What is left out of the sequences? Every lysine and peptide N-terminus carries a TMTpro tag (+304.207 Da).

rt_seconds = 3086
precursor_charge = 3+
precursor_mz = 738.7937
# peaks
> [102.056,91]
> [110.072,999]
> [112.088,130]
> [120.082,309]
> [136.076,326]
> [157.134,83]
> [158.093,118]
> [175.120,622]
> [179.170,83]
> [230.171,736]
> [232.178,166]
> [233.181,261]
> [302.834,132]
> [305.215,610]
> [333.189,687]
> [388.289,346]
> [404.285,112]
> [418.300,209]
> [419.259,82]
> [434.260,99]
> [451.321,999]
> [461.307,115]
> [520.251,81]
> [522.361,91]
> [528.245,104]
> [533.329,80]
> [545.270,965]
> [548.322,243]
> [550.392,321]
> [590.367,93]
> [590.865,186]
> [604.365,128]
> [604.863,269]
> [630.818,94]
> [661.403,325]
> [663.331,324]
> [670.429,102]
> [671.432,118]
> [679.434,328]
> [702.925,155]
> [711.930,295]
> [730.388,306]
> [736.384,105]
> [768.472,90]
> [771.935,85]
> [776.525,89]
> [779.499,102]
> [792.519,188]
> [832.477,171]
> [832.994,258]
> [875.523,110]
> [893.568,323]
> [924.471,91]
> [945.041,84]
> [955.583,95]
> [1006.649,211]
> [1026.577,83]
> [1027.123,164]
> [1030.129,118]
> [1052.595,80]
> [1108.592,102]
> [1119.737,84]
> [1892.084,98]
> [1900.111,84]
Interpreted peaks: 451.321 [y_1] | 550.392 [y_2] | 679.434 [y_3] | 792.519 [y_4] | 893.568 [y_5] | 1006.649 [y_6] | 1119.737 [y_7] | 776.525 [y_8²⁺] | 419.259 [b_1] | 663.331 [b_3] | 548.322 [b_4²⁺] | 604.863 [b_5²⁺] | 661.403 [b_6²⁺] | 711.930 [b_7²⁺] | 768.472 [b_8²⁺] | 832.994 [b_9²⁺] | 702.925 [b_7-H2O²⁺] | 102.056 [immonium E] | 305.215 [intact tag]
Best candidate: NEDKILTIEVK (firm)
Modified residues: only the fixed ones | Elemental formula: C81[13C]21H175N17[15N]6O29 | Calculated mass: 2213.3453 Da | Mass error: +6.3 ppm | Intensity explained: 36% | Backbone bonds with an ion: 9 of 10 | Order not fixed by the main ion series: E2-D3

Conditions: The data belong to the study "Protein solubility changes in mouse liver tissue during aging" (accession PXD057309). Source species: Mus musculus. The study examines how protein solubility changes in mouse liver with age, profiling soluble and insoluble (insolubilome) protein fractions. Liver tissue fractions from mice of different ages were TMT 18-plex labelled, pooled and fractionated, so each run holds all conditions. Sample details: run type: fraction series; material: liver; fraction: 48. The proteins had been digested by trypsin. The instrument was Orbitrap Exploris 480, and the fragmentation method was HCD.